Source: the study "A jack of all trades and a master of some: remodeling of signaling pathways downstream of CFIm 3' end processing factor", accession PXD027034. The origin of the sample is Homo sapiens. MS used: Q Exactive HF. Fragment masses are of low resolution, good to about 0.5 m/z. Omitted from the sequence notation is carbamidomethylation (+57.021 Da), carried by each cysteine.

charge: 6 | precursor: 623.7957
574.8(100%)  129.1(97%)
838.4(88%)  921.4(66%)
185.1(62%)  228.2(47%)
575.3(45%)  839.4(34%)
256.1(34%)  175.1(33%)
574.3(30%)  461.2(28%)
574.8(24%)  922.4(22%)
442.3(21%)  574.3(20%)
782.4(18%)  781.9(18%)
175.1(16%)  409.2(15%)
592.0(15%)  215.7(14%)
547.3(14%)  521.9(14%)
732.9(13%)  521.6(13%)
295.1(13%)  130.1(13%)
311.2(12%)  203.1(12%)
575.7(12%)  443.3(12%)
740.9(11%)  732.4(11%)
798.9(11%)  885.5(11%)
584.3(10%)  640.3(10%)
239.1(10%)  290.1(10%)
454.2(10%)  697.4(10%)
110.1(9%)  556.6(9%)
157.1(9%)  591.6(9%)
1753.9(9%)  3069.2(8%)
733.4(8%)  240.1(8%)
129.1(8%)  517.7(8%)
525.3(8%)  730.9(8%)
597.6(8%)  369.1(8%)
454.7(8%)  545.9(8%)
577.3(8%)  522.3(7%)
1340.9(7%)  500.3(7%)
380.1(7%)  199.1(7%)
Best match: unidentified
Neutral mass: 3736.731 Da